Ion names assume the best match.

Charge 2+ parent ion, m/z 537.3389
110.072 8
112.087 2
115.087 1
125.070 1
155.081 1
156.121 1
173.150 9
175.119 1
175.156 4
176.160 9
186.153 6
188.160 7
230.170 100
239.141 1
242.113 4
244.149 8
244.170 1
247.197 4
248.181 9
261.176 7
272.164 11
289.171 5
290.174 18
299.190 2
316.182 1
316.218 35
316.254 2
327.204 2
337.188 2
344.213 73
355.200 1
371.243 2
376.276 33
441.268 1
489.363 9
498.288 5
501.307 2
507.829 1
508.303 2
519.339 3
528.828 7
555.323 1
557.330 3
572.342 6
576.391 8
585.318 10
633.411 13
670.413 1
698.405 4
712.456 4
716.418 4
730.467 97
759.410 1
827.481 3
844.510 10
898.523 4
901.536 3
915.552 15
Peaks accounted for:
mz,ion
376.276,y1+ +K[TMT6plex]
576.391,y3+ +LS
633.411,y4+ +G
730.467,y5+ +P
344.213,b2+ +[TMT6plex]-GG
441.268,b3+ +P
498.288,b4+ +G
698.405,b6+ +LS
712.456,y5-H2O+
316.218,a2+
670.413,a6+
528.828,precursor-NH3++
155.081,GP internal
355.200,PGLS internal
230.170,intact tag
Matches:
- [TMT6plex]-GGPGLSK[TMT6plex] - 70%
- [TMT6plex]-GGPGSLK[TMT6plex] - 5%

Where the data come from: In terms of species, the sample is from Homo sapiens. Sample conditions: material: lysate mix of HEK293, K-562, HepG2 cells and placenta; method: kinobeads pull-down, TMT labelled. Peptides were generated by digestion with trypsin.